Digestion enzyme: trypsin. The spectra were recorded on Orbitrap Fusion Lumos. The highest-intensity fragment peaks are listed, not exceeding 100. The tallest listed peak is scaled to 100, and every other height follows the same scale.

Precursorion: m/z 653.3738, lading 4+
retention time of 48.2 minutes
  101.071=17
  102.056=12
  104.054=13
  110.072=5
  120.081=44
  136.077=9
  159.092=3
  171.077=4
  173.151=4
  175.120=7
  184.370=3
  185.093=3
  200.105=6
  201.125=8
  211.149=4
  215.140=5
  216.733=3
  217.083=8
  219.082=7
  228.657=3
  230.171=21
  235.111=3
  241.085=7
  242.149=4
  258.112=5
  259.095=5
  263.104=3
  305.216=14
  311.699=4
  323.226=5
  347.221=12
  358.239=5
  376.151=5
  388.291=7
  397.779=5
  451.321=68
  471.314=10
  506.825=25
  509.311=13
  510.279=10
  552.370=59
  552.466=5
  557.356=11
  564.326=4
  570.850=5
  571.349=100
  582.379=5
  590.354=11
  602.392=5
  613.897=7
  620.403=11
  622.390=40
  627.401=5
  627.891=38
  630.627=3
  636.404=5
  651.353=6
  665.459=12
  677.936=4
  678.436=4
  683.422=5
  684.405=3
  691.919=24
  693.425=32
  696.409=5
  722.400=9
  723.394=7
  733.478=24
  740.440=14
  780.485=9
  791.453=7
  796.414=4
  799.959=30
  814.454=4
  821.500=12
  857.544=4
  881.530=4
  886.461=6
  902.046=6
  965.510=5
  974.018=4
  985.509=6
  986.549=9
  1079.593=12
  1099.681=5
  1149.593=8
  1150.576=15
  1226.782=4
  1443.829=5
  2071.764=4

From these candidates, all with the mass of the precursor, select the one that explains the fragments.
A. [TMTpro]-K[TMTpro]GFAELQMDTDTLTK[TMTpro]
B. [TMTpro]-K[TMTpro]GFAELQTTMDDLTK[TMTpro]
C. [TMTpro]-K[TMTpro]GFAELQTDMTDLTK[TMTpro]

[TMTpro]-K[TMTpro]GFAELQTDMTDLTK[TMTpro], option C. b and y ions with a match: 10 for A, 10 for B and 12 for C.

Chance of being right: 0.99
Marked peaks: imm Q = 101.071, imm E = 102.056, imm M = 104.054, imm F = 120.081, internal-LT = 215.140, internal-TD = 217.083, internal-LQ = 242.149, whole tag = 305.216, b2^2 = 397.779, y1 = 451.321, b3^2 = 471.314, b4^2 = 506.825, y2 = 552.370, b5^2 = 571.349, b6^2 = 627.891, y3 = 665.459, b7^2 = 691.919, y4 = 780.485, b9-NH3^2 = 791.453, b9^2 = 799.959, y5 = 881.530